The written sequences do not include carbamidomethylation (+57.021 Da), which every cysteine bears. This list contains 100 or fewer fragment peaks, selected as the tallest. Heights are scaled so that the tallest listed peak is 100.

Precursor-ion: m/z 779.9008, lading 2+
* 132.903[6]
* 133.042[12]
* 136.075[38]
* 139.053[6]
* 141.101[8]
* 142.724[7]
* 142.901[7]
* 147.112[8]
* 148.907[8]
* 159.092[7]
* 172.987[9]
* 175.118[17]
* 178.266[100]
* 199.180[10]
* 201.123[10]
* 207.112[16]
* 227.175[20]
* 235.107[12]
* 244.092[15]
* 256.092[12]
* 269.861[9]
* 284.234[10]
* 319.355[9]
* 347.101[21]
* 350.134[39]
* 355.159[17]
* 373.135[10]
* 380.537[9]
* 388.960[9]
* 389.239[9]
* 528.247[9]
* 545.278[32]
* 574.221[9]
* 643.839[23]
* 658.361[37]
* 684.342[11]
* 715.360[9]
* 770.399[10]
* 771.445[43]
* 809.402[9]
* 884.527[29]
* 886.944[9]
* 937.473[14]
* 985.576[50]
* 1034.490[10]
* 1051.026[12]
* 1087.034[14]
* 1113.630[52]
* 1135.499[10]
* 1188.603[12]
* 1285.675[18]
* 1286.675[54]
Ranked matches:
1. ADCVQTLLLNQQR [0.99]
Mods: only the fixed ones; Theoretical neutral mass: 1557.7933 Da; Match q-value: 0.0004; Observed mass: 1557.787 Da; Order not fixed by the main ion series: A1-C3, N10-Q12
Peak assignments: 133.04 is immonium C(cam) | 175.12 is y1 | 347.10 is b3 | 528.25 is y4-NH3 | 545.28 is y4 | 658.36 is y5 | 771.45 is y6 | 884.53 is y7 | 985.58 is y8 | 1113.63 is y9

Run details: Conditions of this sample: organism: Papio (baboon). Enzyme used for proteolysis: trypsin. Spectra from Orbitrap Fusion Lumos, fragmentation method HCD.